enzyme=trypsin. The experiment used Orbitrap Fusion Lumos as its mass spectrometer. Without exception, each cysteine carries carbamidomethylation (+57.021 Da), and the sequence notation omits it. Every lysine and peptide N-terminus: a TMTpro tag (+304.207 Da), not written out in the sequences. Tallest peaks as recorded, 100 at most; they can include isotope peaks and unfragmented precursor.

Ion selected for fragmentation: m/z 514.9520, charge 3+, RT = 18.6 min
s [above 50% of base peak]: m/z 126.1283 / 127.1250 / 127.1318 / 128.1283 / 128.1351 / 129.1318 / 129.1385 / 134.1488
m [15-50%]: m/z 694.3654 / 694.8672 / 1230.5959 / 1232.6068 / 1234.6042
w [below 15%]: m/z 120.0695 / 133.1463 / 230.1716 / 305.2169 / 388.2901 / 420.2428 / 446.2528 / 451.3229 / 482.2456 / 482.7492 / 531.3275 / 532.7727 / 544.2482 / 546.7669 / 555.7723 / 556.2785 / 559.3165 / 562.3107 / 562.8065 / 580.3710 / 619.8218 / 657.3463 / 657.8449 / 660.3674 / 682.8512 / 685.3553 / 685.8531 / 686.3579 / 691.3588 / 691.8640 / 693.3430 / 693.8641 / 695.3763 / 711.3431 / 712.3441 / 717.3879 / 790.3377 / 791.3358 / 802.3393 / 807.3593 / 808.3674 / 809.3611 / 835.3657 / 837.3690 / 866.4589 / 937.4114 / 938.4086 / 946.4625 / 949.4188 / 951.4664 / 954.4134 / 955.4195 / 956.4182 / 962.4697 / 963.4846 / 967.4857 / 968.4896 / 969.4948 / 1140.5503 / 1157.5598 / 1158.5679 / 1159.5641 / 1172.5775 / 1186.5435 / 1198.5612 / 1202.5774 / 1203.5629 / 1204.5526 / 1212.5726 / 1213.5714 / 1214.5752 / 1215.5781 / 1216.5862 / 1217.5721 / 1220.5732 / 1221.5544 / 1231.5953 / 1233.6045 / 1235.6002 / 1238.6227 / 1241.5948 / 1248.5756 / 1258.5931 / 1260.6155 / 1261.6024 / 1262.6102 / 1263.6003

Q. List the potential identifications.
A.
  DRTGNDEK (98%)

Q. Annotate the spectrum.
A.
m/z 126.1283: tag reporter
m/z 127.1250: tag reporter
m/z 127.1318: tag reporter
m/z 128.1283: tag reporter
m/z 128.1351: tag reporter
m/z 129.1318: tag reporter
m/z 129.1385: tag reporter
m/z 133.1463: tag reporter
m/z 134.1488: tag reporter
m/z 305.2169: tag ion
m/z 420.2428: b1
m/z 451.3229: y1
m/z 482.2456: b6++
m/z 482.7492: b6++ M+1
m/z 546.7669: b7++
m/z 559.3165: b2-NH3
m/z 562.3107: y7++
m/z 580.3710: y2
m/z 660.3674: b3-NH3
m/z 717.3879: b4-NH3
m/z 866.4589: y5
m/z 946.4625: b6-NH3
m/z 963.4846: b6

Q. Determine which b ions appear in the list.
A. b1, b6 and b7.

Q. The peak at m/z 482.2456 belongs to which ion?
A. The peak at m/z 482.2456 comes from b6++, that is, the first 6 residues (DRTGND), charge 2+.

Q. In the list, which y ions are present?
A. y1, y2, y5 and y7.